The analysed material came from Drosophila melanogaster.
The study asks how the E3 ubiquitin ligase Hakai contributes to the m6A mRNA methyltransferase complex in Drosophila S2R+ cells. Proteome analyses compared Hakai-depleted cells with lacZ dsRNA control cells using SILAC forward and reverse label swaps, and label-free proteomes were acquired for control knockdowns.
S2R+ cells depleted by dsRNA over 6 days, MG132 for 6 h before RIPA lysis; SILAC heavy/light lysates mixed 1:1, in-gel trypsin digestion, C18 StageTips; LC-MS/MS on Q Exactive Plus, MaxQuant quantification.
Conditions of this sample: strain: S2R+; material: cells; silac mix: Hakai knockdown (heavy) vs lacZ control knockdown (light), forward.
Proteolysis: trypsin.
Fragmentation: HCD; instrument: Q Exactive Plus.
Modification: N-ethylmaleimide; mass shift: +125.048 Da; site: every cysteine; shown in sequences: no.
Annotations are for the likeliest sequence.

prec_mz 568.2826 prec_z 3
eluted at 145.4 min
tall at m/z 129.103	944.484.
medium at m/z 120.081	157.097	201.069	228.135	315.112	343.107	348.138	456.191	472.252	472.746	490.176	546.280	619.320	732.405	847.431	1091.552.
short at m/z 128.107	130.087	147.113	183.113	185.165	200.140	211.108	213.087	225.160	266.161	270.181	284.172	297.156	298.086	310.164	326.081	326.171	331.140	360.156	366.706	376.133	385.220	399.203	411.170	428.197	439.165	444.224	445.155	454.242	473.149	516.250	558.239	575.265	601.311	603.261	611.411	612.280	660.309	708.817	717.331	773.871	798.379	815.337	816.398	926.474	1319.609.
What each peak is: [(147.113, "y1 +K"), (284.172, "y2 +H"), (385.220, "y3 +T"), (472.252, "y4 +S"), (619.320, "y5 +F"), (310.164, "y5^2"), (732.405, "y6 +I"), (366.706, "y6^2"), (847.431, "y7 +D"), (944.484, "y8 +P"), (472.746, "y8^2"), (1091.552, "y9 +F"), (546.280, "y9^2"), (1319.609, "y10 +C"), (660.309, "y10^2"), (717.331, "y11^2 +N"), (773.871, "y12^2 +L"), (516.250, "y12^3"), (157.097, "b2 +GV"), (270.181, "b3 +L"), (612.280, "b5 +NC"), (130.087, "y1-NH3"), (266.161, "y2-H2O"), (454.242, "y4-H2O"), (601.311, "y5-H2O"), (926.474, "y8-H2O"), (708.817, "y11-NH3^2"), (129.103, "a2"), (200.140, "internal LN-CO"), (213.087, "internal PD"), (228.135, "internal LN"), (315.112, "internal NC-CO"), (326.171, "internal PDI"), (343.107, "internal NC"), (348.138, "internal CF-CO"), (360.156, "internal FPD"), (376.133, "internal CF"), (456.191, "internal LNC"), (490.176, "internal NCF"), (603.261, "internal LNCF"), (120.081, "F immonium")]
Hits:
- GVLNCFPDIFSTHK (0.99)
Molecular formula: C78H115N19O22S
Precursor mass error: +4.4 ppm
Intensity explained: 87%
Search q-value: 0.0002
Order not fixed by the main ion series: G1-V2